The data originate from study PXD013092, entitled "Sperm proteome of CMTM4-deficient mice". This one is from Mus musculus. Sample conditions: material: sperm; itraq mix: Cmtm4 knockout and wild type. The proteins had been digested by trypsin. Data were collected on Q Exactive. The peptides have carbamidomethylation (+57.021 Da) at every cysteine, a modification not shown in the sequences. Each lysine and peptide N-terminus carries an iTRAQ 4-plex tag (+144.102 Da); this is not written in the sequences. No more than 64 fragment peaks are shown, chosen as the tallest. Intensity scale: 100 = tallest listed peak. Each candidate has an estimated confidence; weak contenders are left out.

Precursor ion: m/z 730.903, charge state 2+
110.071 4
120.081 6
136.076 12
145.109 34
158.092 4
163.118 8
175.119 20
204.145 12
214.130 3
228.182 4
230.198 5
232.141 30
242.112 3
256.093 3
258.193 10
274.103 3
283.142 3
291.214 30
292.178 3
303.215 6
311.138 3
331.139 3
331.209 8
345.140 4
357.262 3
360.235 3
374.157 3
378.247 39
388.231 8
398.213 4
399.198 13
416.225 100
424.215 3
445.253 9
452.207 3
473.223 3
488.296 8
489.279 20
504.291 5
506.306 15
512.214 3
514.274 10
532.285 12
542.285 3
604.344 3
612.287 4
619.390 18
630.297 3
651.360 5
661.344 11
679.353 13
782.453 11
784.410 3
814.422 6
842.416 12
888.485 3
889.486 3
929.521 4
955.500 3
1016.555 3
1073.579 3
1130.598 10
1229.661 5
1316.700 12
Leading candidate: SVGGSFYLQSK (prob. 0.99)
Chemical formula: C61[13C]6H105N15[15N]2O19
Calculated monoisotopic mass: 1459.7915 Da
Intensity explained: 61%
Backbone bonds with an ion: 10 of 10
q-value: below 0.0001
Marked peaks:
110.071 4 n/a
120.081 6 imm. F
136.076 12 imm. Y
145.109 34 tag ion
158.092 4 n/a
163.118 8 n/a
175.119 20 n/a
204.145 12 a1
214.130 3 n/a
228.182 4 n/a
230.198 5 n/a
232.141 30 b1
242.112 3 n/a
256.093 3 n/a
258.193 10 n/a
274.103 3 n/a
283.142 3 internal-FY-CO
291.214 30 y1
292.178 3 n/a
303.215 6 a2
311.138 3 internal-FY
331.139 3 n/a
331.209 8 b2
345.140 4 n/a
357.262 3 n/a
360.235 3 a3
374.157 3 n/a
378.247 39 y2
388.231 8 b3
398.213 4 n/a
399.198 13 n/a
416.225 100 n/a
424.215 3 n/a
445.253 9 b4
452.207 3 n/a
473.223 3 n/a
488.296 8 y3-H2O
489.279 20 y3-NH3
504.291 5 a5
506.306 15 y3
512.214 3 n/a
514.274 10 b5-H2O
532.285 12 b5
542.285 3 n/a
604.344 3 n/a
612.287 4 n/a
619.390 18 y4
630.297 3 n/a
651.360 5 a6
661.344 11 b6-H2O
679.353 13 b6
782.453 11 y5
784.410 3 n/a
814.422 6 a7
842.416 12 b7
888.485 3 n/a
889.486 3 n/a
929.521 4 y6
955.500 3 b8
1016.555 3 y7
1073.579 3 y8
1130.598 10 y9
1229.661 5 y10
1316.700 12 n/a